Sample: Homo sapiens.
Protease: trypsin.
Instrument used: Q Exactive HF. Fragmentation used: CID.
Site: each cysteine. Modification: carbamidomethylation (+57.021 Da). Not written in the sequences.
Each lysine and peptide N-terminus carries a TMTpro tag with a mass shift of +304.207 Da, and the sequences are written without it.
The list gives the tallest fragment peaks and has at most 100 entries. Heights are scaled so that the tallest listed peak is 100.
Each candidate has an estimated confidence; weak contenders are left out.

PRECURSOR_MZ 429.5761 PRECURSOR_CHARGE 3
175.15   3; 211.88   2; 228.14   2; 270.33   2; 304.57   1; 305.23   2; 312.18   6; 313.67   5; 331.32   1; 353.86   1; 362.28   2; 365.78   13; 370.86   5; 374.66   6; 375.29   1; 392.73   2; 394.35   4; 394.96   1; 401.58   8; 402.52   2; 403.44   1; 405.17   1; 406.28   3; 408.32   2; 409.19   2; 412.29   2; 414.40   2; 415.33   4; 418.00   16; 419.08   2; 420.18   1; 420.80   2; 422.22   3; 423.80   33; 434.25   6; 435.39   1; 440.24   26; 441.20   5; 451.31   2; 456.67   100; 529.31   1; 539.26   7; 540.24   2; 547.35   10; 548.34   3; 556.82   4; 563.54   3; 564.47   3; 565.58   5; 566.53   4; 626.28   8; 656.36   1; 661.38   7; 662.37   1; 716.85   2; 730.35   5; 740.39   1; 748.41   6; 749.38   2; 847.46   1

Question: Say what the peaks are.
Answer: {"y2": 312.18, "y3": 440.24, "y5++": 313.67, "y6": 740.39, "b1": 434.25, "b2": 547.35, "b3": 661.38, "b4": 748.41, "b5": 847.46, "b7++": 556.82, "y3-H2O": 422.22, "b2-H2O": 529.31}

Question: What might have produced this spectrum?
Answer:
- ELNSVQHR (prob. 99%)

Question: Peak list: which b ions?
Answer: b1, b2, b3, b4, b5 and b7.